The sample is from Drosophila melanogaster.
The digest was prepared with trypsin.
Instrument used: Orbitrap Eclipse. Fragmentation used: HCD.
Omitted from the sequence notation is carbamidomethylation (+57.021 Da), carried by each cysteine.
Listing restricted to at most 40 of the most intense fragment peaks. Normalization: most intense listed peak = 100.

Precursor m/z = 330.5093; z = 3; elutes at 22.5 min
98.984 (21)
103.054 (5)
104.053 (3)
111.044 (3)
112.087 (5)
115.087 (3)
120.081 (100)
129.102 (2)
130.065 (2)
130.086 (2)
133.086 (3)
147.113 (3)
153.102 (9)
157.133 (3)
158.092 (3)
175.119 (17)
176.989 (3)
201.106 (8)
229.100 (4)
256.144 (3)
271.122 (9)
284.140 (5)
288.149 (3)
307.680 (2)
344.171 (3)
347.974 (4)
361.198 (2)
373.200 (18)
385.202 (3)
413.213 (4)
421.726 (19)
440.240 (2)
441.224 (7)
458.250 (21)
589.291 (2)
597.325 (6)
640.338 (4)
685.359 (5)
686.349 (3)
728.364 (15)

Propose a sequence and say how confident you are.
#1 FPMRPWR [0.99]

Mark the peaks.
104.053: imm(M), 112.087: imm(R-NH3), 120.081: imm(F), 158.092: y1-NH3, 175.119: y1, 201.106: int. PM-CO, 229.100: int. PM, 256.144: int. PW-CO, 284.140: int. PW, 288.149: int. MR, 307.680: y4^2, 344.171: y2-NH3, 361.198: y2, 373.200: y5^2, 385.202: int. PMR, 413.213: y6-NH3^2, 421.726: y6^2, 440.240: y3-H2O, 441.224: y3-NH3, 458.250: y3, 597.325: y4-NH3, 728.364: y5-NH3

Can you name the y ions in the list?
y1, y2, y3, y4, y5 and y6.

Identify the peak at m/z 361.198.
m/z 361.198 is y2: the last 2 residues (WR), charge 1+.

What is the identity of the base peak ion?
The annotation at m/z 120.081 is imm(F), which stands for the immonium ion of phenylalanine.

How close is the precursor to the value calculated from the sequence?
Computed m/z 330.5095, giving -0.5 ppm error.